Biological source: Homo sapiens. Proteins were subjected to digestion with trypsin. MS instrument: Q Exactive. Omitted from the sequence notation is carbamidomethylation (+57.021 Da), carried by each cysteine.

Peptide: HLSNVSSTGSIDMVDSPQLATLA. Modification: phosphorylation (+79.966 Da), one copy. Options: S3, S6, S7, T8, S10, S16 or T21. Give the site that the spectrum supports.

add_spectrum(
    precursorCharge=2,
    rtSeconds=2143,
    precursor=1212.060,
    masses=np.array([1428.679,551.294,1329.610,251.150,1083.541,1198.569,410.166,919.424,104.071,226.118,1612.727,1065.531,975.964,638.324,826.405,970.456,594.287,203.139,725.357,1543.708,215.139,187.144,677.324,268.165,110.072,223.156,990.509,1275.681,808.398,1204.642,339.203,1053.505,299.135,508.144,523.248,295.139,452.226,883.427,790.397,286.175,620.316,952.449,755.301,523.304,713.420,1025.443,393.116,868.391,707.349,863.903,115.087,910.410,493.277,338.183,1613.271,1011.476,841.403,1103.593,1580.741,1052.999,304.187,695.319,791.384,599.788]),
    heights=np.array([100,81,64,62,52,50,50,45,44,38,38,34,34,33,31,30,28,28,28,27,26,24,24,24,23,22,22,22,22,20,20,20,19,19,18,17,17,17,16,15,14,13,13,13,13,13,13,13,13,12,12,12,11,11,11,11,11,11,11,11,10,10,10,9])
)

S16 bears the modification, and the peptide is HLSNVSSTGSIDMVDS(ph)PQLATLA. The observation of y3 at 304.187 and y7 at 713.420 is consistent with S16 and inconsistent with T21. Judged by b11 at 1083.541, b13 at 1329.610 and b14 at 1428.679, the fit is to S16 and not to S10. Fits S16, not T8: b11 at 1083.541, b13 at 1329.610 and b14 at 1428.679.

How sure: 99%
Labelled peaks: 1428.679 b14; 551.294 b5; 1329.610 b13; 251.150 b2; 1083.541 b11; 1198.569 b12; 919.424 b18-H3PO4++; 226.118 PQ internal; 1612.727 b16-H3PO4; 1065.531 b11-H2O; 975.964 b19-H3PO4++; 638.324 b6; 826.405 b8; 970.456 b10; 203.139 y2; 725.357 b7; 1543.708 b15; 215.139 TL internal; 187.144 TL-CO internal; 110.072 Imm-H; 223.156 a2; 808.398 b8-H2O; 339.203 PQL internal; 508.144 DS(ph)PQ internal; 452.226 b4; 883.427 b9; 286.175 y3-H2O; 620.316 b6-H2O; 952.449 b10-H2O; 713.420 y7; 393.116 S(ph)PQ internal; 707.349 b7-H2O; 338.183 b3; 1011.476 b20-H3PO4++; 304.187 y3; 599.788 b12++